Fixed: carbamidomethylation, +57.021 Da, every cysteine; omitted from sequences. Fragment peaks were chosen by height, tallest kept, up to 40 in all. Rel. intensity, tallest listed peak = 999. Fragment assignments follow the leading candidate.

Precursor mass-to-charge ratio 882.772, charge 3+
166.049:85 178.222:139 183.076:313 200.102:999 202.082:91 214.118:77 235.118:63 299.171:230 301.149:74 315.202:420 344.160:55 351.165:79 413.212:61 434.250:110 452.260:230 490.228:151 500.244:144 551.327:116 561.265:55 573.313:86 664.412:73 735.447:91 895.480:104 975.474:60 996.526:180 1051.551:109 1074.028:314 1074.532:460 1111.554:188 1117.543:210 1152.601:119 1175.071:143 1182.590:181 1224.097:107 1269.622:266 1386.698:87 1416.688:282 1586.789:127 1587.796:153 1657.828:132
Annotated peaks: 315.202 [y3 +PAK], 452.260 [y4 +H], 551.327 [y5 +V], 664.412 [y6 +I], 735.447 [y7 +A], 895.480 [y8 +C], 996.526 [y9 +T], 1111.554 [y10 +D], 1182.590 [y11 +A], 1269.622 [y12 +S], 1416.688 [y13 +F], 1586.789 [y15 +GL], 1657.828 [y16 +A], 1074.028 [y20²⁺], 1224.097 [y23²⁺ +VNS], 200.102 [b2 +AQ], 299.171 [b3 +V], 413.212 [b4 +N], 500.244 [b5 +S], 434.250 [y4-H2O], 183.076 [b2-NH3], 202.082 [int. NS], 214.118 [int. VN], 235.118 [int. HP], 301.149 [int. VNS], 490.228 [int. PTYQ], 561.265 [int. PTYQA], 1074.532 [y20²⁺ 13C], 1587.796 [y15 13C]
Sequences that fit:
- AQVNSPTYQAGLFSADTCAIVHPAK | almost certain, 99%
PTMs: only the fixed ones; Molecular formula: C116H180N32O37S; Calculated mass: 2645.2908 Da; Intensity explained: 83%; Cleavages seen: 17 of 24; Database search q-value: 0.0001

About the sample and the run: The biological source of the sample is Mycolicibacterium smegmatis. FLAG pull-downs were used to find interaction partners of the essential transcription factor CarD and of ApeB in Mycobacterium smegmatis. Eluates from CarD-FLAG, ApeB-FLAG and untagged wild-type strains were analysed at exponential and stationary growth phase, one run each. Experimental condition: material: cells; genotype: ApeB-FLAG; treatment: anhydrotetracycline induction; dose: 10 ng/mL anhydrotetracycline; time: stationary phase (24 h); medium: Middlebrook 7H9 with 0.2% glycerol and 0.05% Tween 80; extract: anti-FLAG immunoprecipitation eluate. Protease: trypsin. Measured on Orbitrap Fusion Lumos (HCD).